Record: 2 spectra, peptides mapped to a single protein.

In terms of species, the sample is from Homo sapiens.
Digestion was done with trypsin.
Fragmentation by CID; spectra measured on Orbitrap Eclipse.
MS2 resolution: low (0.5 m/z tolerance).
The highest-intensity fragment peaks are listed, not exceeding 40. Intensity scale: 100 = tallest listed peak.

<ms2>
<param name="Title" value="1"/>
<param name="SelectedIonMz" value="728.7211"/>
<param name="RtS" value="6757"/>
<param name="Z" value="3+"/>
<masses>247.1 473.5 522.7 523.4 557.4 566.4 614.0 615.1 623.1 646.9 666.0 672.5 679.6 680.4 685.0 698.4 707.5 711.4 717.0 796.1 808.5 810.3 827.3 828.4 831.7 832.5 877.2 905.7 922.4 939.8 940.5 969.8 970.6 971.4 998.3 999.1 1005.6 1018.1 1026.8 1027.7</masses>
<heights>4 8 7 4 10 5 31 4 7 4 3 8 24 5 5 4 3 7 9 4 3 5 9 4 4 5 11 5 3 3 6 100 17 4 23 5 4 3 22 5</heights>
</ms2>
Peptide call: (tmtpro)-EALDVIVSLLEEHGQGGN, 0.99
Peak labels: 247.1 [y3+] | 698.4 [y7+] | 827.3 [y8+] | 940.5 [y9+] | 832.5 [b5+] | 623.1 [b9++] | 679.6 [b10++] | 808.5 [b12++] | 877.2 [b13++] | 905.7 [b14++] | 969.8 [b15++] | 998.3 [b16++] | 1026.8 [b17++] | 810.3 [y8-NH3+] | 922.4 [y9-H2O+] | 614.0 [b9-H2O++] | 828.4 [y8+ iso1]

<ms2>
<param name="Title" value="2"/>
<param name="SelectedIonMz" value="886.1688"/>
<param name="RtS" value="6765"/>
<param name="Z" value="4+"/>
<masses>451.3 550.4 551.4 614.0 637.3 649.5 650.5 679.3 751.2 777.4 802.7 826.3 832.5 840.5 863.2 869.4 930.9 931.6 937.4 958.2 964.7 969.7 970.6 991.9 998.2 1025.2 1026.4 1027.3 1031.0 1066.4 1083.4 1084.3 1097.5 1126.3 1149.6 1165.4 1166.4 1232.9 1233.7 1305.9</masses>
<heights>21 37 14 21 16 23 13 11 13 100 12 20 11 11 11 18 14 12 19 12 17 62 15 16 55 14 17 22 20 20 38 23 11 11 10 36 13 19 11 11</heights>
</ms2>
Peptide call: (tmtpro)-EALDVIVSLLEEHGQGGNYFEDANSC(cam)HSF, 0.99
Peak labels: 550.4 [y4+] | 637.3 [y5+] | 751.2 [y6+] | 937.4 [y8+] | 1066.4 [y9+] | 802.7 [y14++] | 1149.6 [y20++] | 832.5 [b5+] | 969.7 [b15++] | 998.2 [b16++] | 1083.4 [b18++] | 1165.4 [b19++] | 1097.5 [b27+++] | 551.4 [y4+ iso1]

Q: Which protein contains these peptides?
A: Secernin-1 (SCRN1, Q12765).

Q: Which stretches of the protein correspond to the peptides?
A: EALDVIVSLLEEHGQGGN (125-142), EALDVIVSLLEEHGQGGNYFEDANSCHSF (125-153).

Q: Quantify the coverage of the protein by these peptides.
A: 7% (29 of 414 residues).